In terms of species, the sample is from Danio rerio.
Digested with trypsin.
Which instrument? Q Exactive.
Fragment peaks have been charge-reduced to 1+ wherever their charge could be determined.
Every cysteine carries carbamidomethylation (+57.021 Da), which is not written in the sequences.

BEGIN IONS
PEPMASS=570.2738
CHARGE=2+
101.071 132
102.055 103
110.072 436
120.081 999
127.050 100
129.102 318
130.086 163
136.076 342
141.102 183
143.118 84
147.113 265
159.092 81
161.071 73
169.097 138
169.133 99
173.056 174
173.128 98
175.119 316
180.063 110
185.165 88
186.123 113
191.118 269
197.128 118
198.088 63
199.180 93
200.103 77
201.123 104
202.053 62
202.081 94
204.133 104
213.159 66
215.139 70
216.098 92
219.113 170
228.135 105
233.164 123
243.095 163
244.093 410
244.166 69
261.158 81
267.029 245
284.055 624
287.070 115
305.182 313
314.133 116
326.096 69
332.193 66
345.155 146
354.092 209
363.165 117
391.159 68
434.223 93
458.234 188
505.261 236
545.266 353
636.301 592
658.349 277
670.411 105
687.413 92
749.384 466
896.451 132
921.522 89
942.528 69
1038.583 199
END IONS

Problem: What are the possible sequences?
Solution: GDAFIMAETGK (prob. 0.99)

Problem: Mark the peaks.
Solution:
ion	m/z
imm F	120.081
y6	636.301
y7	749.384
b3	244.093
y1-18	129.102
y3	305.182
y1	147.113
y5	505.261
b2	173.056
y1-17	130.086
y8	896.451
a4	363.165
y2-18	186.123
y2	204.133
imm E	102.055
y4	434.223
a3	216.098
b4	391.159

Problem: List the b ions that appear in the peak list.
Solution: b2, b3 and b4.